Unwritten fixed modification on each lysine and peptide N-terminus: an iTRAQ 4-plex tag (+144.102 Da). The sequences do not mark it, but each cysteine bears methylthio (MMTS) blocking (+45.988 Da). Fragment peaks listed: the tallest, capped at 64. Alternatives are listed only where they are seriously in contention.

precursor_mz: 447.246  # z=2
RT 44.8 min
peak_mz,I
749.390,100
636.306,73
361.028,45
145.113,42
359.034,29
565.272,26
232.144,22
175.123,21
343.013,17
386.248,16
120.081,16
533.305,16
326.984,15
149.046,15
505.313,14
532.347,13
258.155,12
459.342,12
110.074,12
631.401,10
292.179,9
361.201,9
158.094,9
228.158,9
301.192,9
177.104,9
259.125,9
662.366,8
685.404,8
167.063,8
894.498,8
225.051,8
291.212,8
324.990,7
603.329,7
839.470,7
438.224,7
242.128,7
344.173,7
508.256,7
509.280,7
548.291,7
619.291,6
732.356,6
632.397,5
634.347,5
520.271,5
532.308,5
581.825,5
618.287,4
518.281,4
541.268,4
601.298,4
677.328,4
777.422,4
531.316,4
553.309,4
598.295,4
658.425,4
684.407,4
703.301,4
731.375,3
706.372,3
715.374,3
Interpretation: IAGFEGR
Estimated probability: 95%
Mods: only the fixed ones; Formula: C37[13C]3H64N11[15N]O11; Explained intensity: 23%; Bonds covered: 4 of 6; Observed mass: 892.477 Da; Order taken from the database: F4-E5, G6-R7
Peak assignments:
| m/z | ion |
|---|---|
| 120.081 | imm(F) |
| 158.094 | y1-NH3 |
| 232.144 | y2 |
| 386.248 | b3 |
| 508.256 | y4 |
| 565.272 | y5 |
| 619.291 | y6-NH3 |
| 636.306 | y6 |
| 662.366 | b5 |

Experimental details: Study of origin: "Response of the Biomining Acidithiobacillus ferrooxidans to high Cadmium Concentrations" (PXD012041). Organism of origin: Acidithiobacillus ferrooxidans ATCC 53993. Conditions of this sample: strain: ATCC 53993; material: cells; itraq mix: control (114), adapted to 100 mM CdSO4 (115), 60 min shock in 75 mM CdSO4 (116). Proteolytic enzyme: trypsin. Measured on TripleTOF 5600.